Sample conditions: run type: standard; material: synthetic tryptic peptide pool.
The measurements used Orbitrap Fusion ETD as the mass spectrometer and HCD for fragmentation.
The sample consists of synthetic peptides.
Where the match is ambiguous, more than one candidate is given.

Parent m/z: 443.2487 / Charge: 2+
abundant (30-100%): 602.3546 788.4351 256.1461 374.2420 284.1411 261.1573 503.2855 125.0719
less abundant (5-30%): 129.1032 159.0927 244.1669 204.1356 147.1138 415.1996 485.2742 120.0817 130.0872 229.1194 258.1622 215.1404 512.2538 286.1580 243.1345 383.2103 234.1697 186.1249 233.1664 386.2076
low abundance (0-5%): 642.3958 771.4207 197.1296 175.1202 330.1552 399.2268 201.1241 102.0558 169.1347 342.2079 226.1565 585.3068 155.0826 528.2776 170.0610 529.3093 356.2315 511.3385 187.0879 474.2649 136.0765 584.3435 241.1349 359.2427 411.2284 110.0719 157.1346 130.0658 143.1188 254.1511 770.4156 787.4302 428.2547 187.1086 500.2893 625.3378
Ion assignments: 147.11 y1+ | 204.14 y2+ | 261.16 y3+ | 374.24 y4+ | 503.29 y5+ | 602.35 y6+ | 788.44 y7+ | 284.14 b2+ | 383.21 b3+ | 512.25 b4+ | 625.34 b5+ | 129.10 y1-H2O+ | 130.09 y1-NH3+ | 186.12 y2-H2O+ | 187.11 y2-NH3+ | 356.23 y4-H2O+ | 485.27 y5-H2O+ | 584.34 y6-H2O+ | 386.21 y7-NH3++ | 256.15 a2+ | 201.12 internal VE-CO | 215.14 internal EL-CO | 229.12 internal VE | 243.13 internal EL | 258.16 internal WV-CO | 286.16 internal WV | 342.21 internal VEL | 399.23 internal VELG | 415.20 internal WVE | 528.28 internal WVEL | 102.06 imm(E) | 159.09 imm(W)
Candidate peptides:
* PWVELGGK: 99%
Molecular formula: C42H64N10O11
Precursor mass error: +8.2 ppm
Bond coverage: 7 of 7
Termini: one end was not made by the enzyme